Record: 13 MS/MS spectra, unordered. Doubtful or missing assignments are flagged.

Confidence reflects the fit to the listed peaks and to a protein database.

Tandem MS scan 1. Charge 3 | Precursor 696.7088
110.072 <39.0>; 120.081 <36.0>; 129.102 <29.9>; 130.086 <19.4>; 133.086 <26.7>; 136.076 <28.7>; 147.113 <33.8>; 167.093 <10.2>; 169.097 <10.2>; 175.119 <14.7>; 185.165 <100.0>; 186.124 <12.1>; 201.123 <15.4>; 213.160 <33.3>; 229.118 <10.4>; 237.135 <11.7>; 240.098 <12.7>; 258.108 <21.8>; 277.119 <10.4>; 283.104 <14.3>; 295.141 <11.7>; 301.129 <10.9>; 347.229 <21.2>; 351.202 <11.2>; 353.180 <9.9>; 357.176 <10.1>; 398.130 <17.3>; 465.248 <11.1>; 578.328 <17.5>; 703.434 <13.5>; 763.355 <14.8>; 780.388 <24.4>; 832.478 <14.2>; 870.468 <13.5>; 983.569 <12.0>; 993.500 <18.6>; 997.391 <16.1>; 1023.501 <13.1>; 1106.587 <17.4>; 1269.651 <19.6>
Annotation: 110.072 = immonium H | 120.081 = immonium F | 129.102 = y(1)-H2O | 130.086 = y(1)-NH3 | 136.076 = immonium Y | 147.113 = y(1) | 185.165 = a(2) | 201.123 = VE-CO internal | 213.160 = b(2) | 229.118 = VE internal | 237.135 = VH internal | 240.098 = EQ-H2O internal | 258.108 = EQ internal | 301.129 = HY internal | 351.202 = y(3) | 357.176 = VEQ internal | 465.248 = y(4) | 578.328 = y(5) | 763.355 = y(7)-NH3 | 780.388 = y(7) | 993.500 = y(9) | 1106.587 = y(10) | 1269.651 = y(11)
Peptide: IVEQIVHYINVSDLNGFK, 0.99

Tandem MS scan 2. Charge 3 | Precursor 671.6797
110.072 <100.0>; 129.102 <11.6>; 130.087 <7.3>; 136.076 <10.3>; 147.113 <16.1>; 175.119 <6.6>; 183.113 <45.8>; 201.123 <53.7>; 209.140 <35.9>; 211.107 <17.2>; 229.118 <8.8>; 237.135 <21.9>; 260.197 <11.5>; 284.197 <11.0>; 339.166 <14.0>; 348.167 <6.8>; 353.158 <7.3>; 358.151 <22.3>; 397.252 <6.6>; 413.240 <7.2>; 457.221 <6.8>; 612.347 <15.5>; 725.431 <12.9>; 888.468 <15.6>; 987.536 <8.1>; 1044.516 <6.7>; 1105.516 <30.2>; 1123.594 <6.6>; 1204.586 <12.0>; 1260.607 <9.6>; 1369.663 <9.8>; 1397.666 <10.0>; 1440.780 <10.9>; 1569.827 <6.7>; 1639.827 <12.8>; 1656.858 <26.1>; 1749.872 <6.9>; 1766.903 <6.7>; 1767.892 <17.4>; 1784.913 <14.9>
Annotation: 110.072 = immonium H | 129.102 = y(1)-H2O | 130.087 = y(1)-NH3 | 147.113 = y(1) | 201.123 = a(2) | 211.107 = b(2)-H2O | 229.118 = b(2) | 260.197 = y(2) | 339.166 = b(3)-H2O | 353.158 = TNH internal | 397.252 = y(3) | 612.347 = y(5) | 725.431 = y(6) | 1440.780 = y(12) | 1569.827 = y(13) | 1639.827 = y(14)-NH3 | 1656.858 = y(14) | 1766.903 = y(15)-H2O | 1767.892 = y(15)-NH3 | 1784.913 = y(15)
Peptide: EVQSETERDTLITNHIK, 0.99

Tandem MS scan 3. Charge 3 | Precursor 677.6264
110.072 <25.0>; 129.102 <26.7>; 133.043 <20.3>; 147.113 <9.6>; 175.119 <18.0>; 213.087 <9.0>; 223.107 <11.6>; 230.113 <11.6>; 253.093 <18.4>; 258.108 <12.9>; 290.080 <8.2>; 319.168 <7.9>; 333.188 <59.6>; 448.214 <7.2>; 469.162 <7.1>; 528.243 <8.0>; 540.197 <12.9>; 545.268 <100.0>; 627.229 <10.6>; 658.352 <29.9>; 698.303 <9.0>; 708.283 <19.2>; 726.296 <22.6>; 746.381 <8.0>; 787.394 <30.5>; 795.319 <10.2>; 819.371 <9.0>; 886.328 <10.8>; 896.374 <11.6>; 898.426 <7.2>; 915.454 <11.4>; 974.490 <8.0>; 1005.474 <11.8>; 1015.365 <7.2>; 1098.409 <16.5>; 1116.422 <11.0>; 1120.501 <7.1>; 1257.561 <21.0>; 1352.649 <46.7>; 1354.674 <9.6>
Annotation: 110.072 = immonium H | 133.043 = a(1) | 175.119 = y(1) | 213.087 = PD internal | 230.113 = TQ internal | 258.108 = QE internal | 290.080 = C[+57.0215]E internal | 333.188 = y(3) | 448.214 = y(4) | 469.162 = b(4) | 528.243 = y(5)-NH3 | 540.197 = b(5) | 545.268 = y(5) | 627.229 = b(6) | 658.352 = y(6) | 698.303 = a(7) | 708.283 = b(7)-H2O | 726.296 = b(7) | 787.394 = y(7) | 886.328 = b(8) | 898.426 = y(8)-NH3 | 915.454 = y(8) | 1015.365 = b(9) | 1098.409 = b(10)-H2O | 1116.422 = b(10)
Peptide: C[+57.0215]NGHASVC[+57.0215]ETQELPDGTR, 0.99

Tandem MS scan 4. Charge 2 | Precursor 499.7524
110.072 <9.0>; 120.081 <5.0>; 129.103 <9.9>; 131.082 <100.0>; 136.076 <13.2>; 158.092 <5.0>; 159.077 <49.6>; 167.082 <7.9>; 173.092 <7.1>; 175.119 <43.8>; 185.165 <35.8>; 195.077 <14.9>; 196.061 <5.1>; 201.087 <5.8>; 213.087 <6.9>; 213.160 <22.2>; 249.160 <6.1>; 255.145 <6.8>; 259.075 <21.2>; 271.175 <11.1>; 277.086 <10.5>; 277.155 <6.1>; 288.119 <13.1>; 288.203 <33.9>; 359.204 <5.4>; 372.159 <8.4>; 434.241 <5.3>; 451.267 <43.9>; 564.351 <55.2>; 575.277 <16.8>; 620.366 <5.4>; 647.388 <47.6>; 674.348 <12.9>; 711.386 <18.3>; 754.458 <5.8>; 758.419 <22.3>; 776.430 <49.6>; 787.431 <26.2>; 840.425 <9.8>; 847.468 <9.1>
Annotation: 131.082 = a(2) | 136.076 = immonium Y | 158.092 = y(1)-NH3 | 159.077 = b(2) | 173.092 = AE-CO internal | 175.119 = y(1) | 201.087 = AE internal | 249.160 = LY-CO internal | 259.075 = EM[+15.9949]-H2O internal | 271.175 = y(2)-NH3 | 277.086 = EM[+15.9949] internal | 277.155 = LY internal | 288.119 = b(3) | 288.203 = y(2) | 434.241 = y(3)-NH3 | 451.267 = y(3) | 564.351 = y(4) | 647.388 = y(5)-CH4SO | 711.386 = y(5) | 776.430 = y(6)-CH4SO | 840.425 = y(6) | 847.468 = y(7)-CH4SO
Peptide: SAEM[+15.9949]LYLR, 0.50; or SAEM[+15.9949]LYIR, 0.50

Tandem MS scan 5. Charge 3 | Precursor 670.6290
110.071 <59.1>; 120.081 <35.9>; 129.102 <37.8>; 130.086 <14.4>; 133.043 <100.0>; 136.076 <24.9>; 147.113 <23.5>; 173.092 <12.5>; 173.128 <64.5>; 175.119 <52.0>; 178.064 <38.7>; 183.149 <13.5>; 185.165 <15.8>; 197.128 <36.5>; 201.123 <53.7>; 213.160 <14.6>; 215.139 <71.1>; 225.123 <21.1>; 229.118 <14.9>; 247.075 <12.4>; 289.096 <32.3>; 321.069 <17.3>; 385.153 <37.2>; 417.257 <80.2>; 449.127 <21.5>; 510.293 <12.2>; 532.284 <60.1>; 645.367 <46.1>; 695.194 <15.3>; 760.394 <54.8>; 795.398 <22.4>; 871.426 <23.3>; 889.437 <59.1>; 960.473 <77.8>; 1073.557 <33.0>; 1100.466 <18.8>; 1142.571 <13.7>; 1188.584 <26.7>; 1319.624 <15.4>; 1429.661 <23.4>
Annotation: 133.043 = immonium C(cam) | 175.119 = y(1) | 201.123 = DL-CO internal | 215.139 = a(2) | 225.123 = b(2)-H2O | 229.118 = DL internal | 247.075 = MD internal | 289.096 = C[+57.0215]Q internal | 321.069 = C[+57.0215]C[+57.0215] internal | 385.153 = b(3)-H2O | 417.257 = y(4) | 449.127 = C[+57.0215]C[+57.0215]Q internal | 532.284 = y(5) | 645.367 = y(6) | 760.394 = y(7) | 871.426 = y(8)-H2O | 889.437 = y(8) | 960.473 = y(9) | 1073.557 = y(10) | 1188.584 = y(11) | 1319.624 = y(12) | 1429.661 = y(13)-H2O
Peptide: ELC[+57.0215]C[+57.0215]QMDLAEDIDGGKR, 0.99

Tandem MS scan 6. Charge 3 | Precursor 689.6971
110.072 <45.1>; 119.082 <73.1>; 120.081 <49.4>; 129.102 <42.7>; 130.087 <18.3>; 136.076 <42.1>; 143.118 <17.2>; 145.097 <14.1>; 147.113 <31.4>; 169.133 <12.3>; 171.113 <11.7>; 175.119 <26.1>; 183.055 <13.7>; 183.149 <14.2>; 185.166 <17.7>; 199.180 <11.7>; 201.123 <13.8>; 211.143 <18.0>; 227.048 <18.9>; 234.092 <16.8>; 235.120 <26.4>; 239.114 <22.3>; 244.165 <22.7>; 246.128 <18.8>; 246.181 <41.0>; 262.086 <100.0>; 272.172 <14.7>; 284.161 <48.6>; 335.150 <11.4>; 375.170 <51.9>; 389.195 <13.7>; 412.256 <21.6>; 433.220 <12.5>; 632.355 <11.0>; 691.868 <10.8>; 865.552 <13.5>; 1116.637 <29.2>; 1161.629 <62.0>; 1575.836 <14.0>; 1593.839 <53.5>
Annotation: 110.072 = immonium H | 120.081 = immonium F | 129.102 = y(1)-H2O | 130.087 = y(1)-NH3 | 143.118 = LG-CO internal | 147.113 = y(1) | 171.113 = LG internal | 183.149 = PL-CO internal | 211.143 = PL internal | 234.092 = a(2) | 235.120 = PH internal | 239.114 = HT internal | 246.181 = y(2) | 262.086 = b(2) | 375.170 = b(3) | 433.220 = PPHT internal | 691.868 = y(12)-NH3++ | 1161.629 = y(10) | 1575.836 = y(14)-H2O | 1593.839 = y(14)
Peptide: TC[+57.0215]LVPPHTPLLFC[+57.0215]LGDVK, 0.90

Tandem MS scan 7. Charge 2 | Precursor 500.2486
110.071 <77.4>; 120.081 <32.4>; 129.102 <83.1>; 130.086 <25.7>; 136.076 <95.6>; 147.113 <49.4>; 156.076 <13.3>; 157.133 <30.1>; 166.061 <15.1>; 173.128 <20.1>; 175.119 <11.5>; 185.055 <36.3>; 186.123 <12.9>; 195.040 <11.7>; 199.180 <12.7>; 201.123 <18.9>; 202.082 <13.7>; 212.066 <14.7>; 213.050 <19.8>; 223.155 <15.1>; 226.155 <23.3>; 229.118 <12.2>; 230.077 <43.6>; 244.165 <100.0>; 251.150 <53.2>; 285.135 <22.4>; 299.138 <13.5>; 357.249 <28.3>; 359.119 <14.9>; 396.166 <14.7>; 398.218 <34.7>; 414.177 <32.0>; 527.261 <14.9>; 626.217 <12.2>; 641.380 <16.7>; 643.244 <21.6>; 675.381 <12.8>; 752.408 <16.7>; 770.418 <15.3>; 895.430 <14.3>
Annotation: 110.071 = immonium H | 120.081 = immonium F | 129.102 = y(1)-H2O | 130.086 = y(1)-NH3 | 147.113 = y(1) | 202.082 = a(2) | 212.066 = b(2)-H2O | 213.050 = b(2)-NH3 | 223.155 = HL-CO internal | 226.155 = y(2)-H2O | 230.077 = b(2) | 244.165 = y(2) | 251.150 = HL internal | 285.135 = FH internal | 357.249 = y(3) | 359.119 = b(3) | 396.166 = EFH-H2O internal | 398.218 = FHL internal | 414.177 = EFH internal | 527.261 = EFHL internal | 626.217 = b(5)-NH3 | 641.380 = y(5) | 643.244 = b(5) | 752.408 = y(6)-H2O | 770.418 = y(6)
Peptide: DNEFHLPK, 0.99

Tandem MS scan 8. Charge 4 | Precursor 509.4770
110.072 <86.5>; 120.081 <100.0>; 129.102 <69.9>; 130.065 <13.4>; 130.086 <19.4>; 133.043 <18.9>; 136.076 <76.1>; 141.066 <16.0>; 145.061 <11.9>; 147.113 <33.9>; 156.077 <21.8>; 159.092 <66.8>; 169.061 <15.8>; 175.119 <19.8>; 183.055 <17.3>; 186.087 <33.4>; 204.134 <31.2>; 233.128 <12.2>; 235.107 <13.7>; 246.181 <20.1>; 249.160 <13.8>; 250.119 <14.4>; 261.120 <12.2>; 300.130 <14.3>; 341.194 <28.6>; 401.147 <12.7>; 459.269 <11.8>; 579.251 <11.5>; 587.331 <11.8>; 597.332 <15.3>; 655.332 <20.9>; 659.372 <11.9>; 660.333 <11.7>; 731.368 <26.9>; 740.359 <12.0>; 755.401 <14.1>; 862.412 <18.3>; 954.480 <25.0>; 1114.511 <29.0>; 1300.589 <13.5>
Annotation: 110.072 = immonium H | 120.081 = immonium F | 129.102 = y(1)-H2O | 130.086 = y(1)-NH3 | 133.043 = immonium C(cam) | 136.076 = immonium Y | 145.061 = SG internal | 147.113 = y(1) | 159.092 = immonium W | 169.061 = b(2)-NH3 | 186.087 = b(2) | 204.134 = y(2) | 300.130 = b(3) | 341.194 = y(3) | 587.331 = y(5) | 954.480 = y(8) | 1114.511 = y(9) | 1300.589 = y(10)
Peptide: ANNYSGQWC[+57.0215]TEHFVHGK, 0.99

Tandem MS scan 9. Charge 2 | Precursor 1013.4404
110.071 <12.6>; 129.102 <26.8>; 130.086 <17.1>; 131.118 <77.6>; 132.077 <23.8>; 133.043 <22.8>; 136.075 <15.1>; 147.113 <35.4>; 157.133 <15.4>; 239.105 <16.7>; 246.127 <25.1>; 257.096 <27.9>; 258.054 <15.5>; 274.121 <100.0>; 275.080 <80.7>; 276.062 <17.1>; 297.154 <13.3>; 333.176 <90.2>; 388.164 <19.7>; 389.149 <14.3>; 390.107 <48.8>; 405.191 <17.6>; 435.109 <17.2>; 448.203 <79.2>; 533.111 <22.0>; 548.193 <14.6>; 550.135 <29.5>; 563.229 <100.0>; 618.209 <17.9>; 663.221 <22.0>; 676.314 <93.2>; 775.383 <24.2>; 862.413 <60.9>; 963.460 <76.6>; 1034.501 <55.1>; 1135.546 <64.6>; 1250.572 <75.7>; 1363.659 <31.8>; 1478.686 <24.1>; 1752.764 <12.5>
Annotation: 129.102 = y(1)-H2O | 130.086 = y(1)-NH3 | 133.043 = immonium C(cam) | 147.113 = y(1) | 246.127 = a(2) | 274.121 = b(2) | 275.080 = C[+57.0215]N internal | 276.062 = C[+57.0215]D internal | 333.176 = y(3) | 388.164 = b(3) | 389.149 = C[+57.0215]DL internal | 390.107 = NC[+57.0215]D internal | 435.109 = C[+57.0215]NC[+57.0215] internal | 448.203 = y(4) | 548.193 = b(4) | 550.135 = C[+57.0215]NC[+57.0215]D internal | 563.229 = y(5) | 663.221 = b(5) | 676.314 = y(6) | 775.383 = y(7) | 862.413 = y(8) | 963.460 = y(9) | 1034.501 = y(10) | 1135.546 = y(11) | 1250.572 = y(12) | 1363.659 = y(13) | 1478.686 = y(14) | 1752.764 = y(16)
Peptide: LC[+57.0215]NC[+57.0215]DLDTATSVIDDGEK, 0.99

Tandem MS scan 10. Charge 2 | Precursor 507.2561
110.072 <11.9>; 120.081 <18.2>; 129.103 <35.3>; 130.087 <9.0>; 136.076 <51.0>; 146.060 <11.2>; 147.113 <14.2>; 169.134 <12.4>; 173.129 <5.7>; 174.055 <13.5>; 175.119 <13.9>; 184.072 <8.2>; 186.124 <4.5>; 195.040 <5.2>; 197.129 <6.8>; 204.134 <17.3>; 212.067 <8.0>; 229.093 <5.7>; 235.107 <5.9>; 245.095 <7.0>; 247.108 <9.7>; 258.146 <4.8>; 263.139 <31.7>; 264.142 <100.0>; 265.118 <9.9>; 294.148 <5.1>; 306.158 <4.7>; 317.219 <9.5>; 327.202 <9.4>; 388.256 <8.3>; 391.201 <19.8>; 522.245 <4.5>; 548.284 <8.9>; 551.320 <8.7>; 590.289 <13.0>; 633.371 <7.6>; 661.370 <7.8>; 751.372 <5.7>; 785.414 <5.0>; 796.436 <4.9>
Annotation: 120.081 = immonium F | 129.103 = y(1)-H2O | 130.087 = y(1)-NH3 | 136.076 = immonium Y | 147.113 = y(1) | 186.124 = y(2)-H2O | 204.134 = y(2) | 212.067 = b(2)-NH3 | 229.093 = b(2) | 317.219 = y(3) | 388.256 = y(4) | 551.320 = y(5) | 785.414 = y(7)
Peptide: NNSFYALGK, 0.99

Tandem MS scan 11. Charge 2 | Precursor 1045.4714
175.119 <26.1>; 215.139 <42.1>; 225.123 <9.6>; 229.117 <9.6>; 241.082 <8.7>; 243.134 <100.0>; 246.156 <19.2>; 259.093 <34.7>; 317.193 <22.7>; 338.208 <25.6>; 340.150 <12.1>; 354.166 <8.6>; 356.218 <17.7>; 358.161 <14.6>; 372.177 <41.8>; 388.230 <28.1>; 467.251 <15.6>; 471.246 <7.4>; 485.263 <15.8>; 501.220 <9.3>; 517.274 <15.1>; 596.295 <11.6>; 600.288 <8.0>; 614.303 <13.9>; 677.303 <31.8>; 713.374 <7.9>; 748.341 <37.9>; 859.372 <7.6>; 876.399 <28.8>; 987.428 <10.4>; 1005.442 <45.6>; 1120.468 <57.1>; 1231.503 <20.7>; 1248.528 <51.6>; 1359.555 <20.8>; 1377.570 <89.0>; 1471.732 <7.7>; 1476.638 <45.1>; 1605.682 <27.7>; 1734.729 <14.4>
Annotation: 175.119 = y(1) | 215.139 = a(2) | 225.123 = b(2)-H2O | 229.117 = EV internal | 241.082 = EE-H2O internal | 243.134 = b(2) | 246.156 = y(2) | 259.093 = EE internal | 317.193 = y(3) | 338.208 = b(3)-H2O | 340.150 = EEV-H2O internal | 354.166 = LEE-H2O internal | 356.218 = b(3) | 358.161 = EEV internal | 372.177 = LEE internal | 388.230 = y(4) | 467.251 = b(4)-H2O | 471.246 = LEEV internal | 485.263 = b(4) | 517.274 = y(5) | 596.295 = b(5)-H2O | 614.303 = b(5) | 677.303 = y(6) | 713.374 = b(6) | 748.341 = y(7) | 859.372 = y(8)-NH3 | 876.399 = y(8) | 987.428 = y(9)-H2O | 1005.442 = y(9) | 1120.468 = y(10) | 1231.503 = y(11)-NH3 | 1248.528 = y(11) | 1359.555 = y(12)-H2O | 1377.570 = y(12) | 1476.638 = y(13) | 1605.682 = y(14) | 1734.729 = y(15)
Peptide: ELLEEVEQDEQAC[+57.0215]EAAAR, 0.99

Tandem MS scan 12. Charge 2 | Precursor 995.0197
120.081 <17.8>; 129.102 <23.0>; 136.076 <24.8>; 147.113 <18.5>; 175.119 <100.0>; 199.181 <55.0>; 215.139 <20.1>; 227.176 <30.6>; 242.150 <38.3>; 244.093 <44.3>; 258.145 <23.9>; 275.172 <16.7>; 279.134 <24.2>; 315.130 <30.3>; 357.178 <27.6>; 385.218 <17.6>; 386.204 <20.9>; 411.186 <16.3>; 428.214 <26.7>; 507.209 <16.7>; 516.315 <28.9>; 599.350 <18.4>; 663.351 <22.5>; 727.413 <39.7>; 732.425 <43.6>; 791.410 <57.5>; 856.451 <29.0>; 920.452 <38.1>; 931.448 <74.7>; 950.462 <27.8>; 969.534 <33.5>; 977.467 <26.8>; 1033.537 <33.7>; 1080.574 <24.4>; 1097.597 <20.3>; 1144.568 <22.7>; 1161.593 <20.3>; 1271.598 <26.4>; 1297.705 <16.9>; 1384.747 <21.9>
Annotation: 129.102 = y(1)-H2O | 147.113 = y(1) | 199.181 = a(2) | 227.176 = b(2) | 258.145 = y(2)-NH3 | 275.172 = y(2) | 315.130 = QDA internal | 357.178 = LQD internal | 385.218 = y(3)-H2O | 386.204 = y(3)-NH3 | 428.214 = LQDA internal | 516.315 = y(4) | 599.350 = y(5)-CH4SO | 663.351 = y(5) | 727.413 = y(7)-CH4SO | 791.410 = y(7) | 856.451 = y(8)-CH4SO | 920.452 = y(8) | 969.534 = y(9)-CH4SO | 1033.537 = y(9) | 1097.597 = y(10)-CH4SO | 1144.568 = y(10)-NH3 | 1161.593 = y(10) | 1297.705 = y(12)-CH4SO | 1384.747 = y(13)-CH4SO
Peptide: ILQDASSLQLEGAM[+15.9949]LQQK, 0.99

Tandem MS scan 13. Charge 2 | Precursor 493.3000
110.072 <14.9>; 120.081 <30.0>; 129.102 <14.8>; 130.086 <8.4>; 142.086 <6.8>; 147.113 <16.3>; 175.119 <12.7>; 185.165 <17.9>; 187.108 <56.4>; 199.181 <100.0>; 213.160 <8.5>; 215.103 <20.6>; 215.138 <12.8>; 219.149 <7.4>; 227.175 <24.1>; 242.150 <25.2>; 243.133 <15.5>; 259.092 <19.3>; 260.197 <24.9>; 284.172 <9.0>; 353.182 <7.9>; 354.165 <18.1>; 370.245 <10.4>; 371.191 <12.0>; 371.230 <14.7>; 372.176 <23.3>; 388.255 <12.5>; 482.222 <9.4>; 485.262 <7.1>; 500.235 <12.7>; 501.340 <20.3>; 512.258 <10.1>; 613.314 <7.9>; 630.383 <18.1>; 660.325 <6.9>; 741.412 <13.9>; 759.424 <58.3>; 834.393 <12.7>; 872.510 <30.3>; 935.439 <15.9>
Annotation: 129.102 = y(1)-H2O | 130.086 = y(1)-NH3 | 147.113 = y(1) | 199.181 = a(2) | 215.138 = LE-CO internal | 227.175 = b(2) | 242.150 = LQ internal | 243.133 = LE internal | 259.092 = EE internal | 260.197 = y(2) | 353.182 = ELQ-H2O internal | 354.165 = LEE-H2O internal | 370.245 = y(3)-H2O | 371.191 = ELQ internal | 371.230 = y(3)-NH3 | 372.176 = LEE internal | 388.255 = y(3) | 485.262 = b(4) | 500.235 = EELQ internal | 501.340 = y(4) | 630.383 = y(5) | 741.412 = y(6)-H2O | 759.424 = y(6) | 872.510 = y(7)
Peptide: ILEELQLK, 0.99

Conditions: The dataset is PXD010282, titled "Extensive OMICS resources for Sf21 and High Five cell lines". Species in the dataset: Spodoptera frugiperda and Trichoplusia ni. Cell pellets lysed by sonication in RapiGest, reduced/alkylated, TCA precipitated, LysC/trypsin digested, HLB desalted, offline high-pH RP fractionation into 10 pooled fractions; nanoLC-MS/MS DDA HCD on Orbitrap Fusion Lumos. The protease here was trypsin. The peak lists were processed by MaxQuant, which moves fragments of known charge to their 1+ m/z.